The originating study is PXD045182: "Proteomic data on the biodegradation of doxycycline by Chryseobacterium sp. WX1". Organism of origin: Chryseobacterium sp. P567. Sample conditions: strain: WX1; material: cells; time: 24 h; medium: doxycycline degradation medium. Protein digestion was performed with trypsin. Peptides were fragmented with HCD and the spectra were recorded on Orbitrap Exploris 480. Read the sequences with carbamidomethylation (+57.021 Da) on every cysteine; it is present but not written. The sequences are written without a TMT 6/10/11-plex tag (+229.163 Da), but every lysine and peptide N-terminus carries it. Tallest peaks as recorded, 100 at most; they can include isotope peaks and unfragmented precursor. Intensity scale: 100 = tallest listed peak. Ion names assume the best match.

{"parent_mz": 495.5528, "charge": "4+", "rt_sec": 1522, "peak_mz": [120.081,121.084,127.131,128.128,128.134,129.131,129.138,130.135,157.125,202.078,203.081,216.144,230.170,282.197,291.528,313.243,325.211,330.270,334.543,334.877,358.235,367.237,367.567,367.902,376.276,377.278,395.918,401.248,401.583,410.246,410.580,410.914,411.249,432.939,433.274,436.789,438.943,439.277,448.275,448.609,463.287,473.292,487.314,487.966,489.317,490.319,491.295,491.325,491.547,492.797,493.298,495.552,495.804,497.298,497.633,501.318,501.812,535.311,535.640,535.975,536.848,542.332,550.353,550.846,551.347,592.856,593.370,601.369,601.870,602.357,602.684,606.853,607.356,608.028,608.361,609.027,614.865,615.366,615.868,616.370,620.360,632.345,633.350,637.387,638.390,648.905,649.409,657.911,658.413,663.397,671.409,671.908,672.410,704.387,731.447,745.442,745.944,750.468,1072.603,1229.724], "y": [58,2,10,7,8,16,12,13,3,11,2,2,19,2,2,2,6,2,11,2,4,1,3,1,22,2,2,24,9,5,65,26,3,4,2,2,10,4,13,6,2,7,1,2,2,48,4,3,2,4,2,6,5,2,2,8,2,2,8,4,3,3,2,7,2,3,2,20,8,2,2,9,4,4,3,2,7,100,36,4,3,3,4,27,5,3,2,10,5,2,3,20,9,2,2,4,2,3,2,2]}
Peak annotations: y1 +K 376.276, y2 +N 490.319, y3 +F 637.387, y4 +I 750.468, b3++ +RKE 436.789, b3+++ 291.528, b4+++ +E 334.543, b5++ +V 550.846, b5+++ 367.567, b6 +E 1229.724, b6++ 615.366, b6+++ 410.580, b7++ +I 671.908, b7+++ 448.275, b8++ +F 745.442, b8+++ 497.298, b9+++ +N 535.311, y2-NH3 473.292, y3-NH3 620.360, b4-NH3++ 492.797, b5-NH3++ 542.332, b6-NH3++ 606.853, b7-NH3++ 663.397, precursor-NH3++++ 491.295, precursor++++ 495.552, Imm-F 120.081, intact tag 230.170, reporter ion 127.131, reporter ion 128.128, reporter ion 128.134, reporter ion 129.131, reporter ion 129.138, reporter ion 130.135, Imm-F isotope 121.084, b4+++ isotope 334.877, b5+++ isotope 367.902, y1 isotope 377.278, b6+++ isotope 410.914, b6+++ 2nd isotope 411.249, b7+++ isotope 448.609, y2 isotope 491.325, precursor-NH3++++ isotope 491.547, b4-NH3++ isotope 493.298, precursor++++ isotope 495.804, b8+++ isotope 497.633, b5++ isotope 551.347, b6-NH3++ isotope 607.356, b6++ isotope 615.868, b6++ 2nd isotope 616.370, y3 isotope 638.390, b7++ isotope 672.410, b8++ isotope 745.944
Proposed sequence: RKEEVEIFNK
Est. probability: 99%
Alternative assignments: n/a
Precursor error: +0.0 ppm | Matched intensity: 75% | Bond coverage: 7 of 9 | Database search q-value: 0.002 | Protein match: Chaperone protein DnaK (dnaK, A0A411DJJ7) | Measured neutral mass: 1978.182 Da | Stretches of unproven order: R1-E3